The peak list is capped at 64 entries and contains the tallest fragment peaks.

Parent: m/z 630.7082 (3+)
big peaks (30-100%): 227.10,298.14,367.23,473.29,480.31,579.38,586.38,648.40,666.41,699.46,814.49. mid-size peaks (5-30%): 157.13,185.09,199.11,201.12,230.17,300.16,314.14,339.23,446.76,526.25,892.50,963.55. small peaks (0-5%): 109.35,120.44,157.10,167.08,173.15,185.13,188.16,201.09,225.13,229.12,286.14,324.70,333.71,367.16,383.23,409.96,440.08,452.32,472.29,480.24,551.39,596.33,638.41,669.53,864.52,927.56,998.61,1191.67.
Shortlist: {"(tmt)-HLVSPEALDLLD(-h2o)K(tmt)": 0.90}
Elemental formula: C81[13C]8H146N18[15N]2O24
Precursor mass error: -0.0 ppm
Intensity explained: 96%
Bonds covered: 10 of 12
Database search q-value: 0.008
Ion assignments:
- y2, 473.29
- y3, 586.38
- y4, 699.46
- y5, 814.49
- y6, 927.56
- y7, 998.61
- b1, 367.23
- b2, 480.31
- b3, 579.38
- b4, 666.41
- b4++, 333.71
- b6, 892.50
- b6++, 446.76
- b7, 963.55
- b9, 1191.67
- b9++, 596.33
- b4-H2O, 648.40
- b4-H2O++, 324.70
- a1, 339.23
- a2, 452.32
- a3, 551.39
- internal-SP-CO, 157.10
- internal-AL-CO, 157.13
- internal-SP-H2O, 167.08
- internal-SP, 185.09
- internal-AL, 185.13
- internal-PE-CO, 199.11
- internal-EA, 201.09
- internal-LD-CO, 201.12
- internal-PE, 227.10
- internal-LD, 229.12
- internal-PEA, 298.14
- internal-ALD, 300.16
- internal-SPE, 314.14
- internal-PEALD, 526.25
- intact tag, 230.17

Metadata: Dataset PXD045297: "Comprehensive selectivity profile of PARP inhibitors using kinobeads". Species sampled: Homo sapiens. Sample conditions: material: lysate mix of HEK293, K-562, HepG2 cells and placenta; method: kinobeads pull-down, TMT labelled. Digestion protease: trypsin.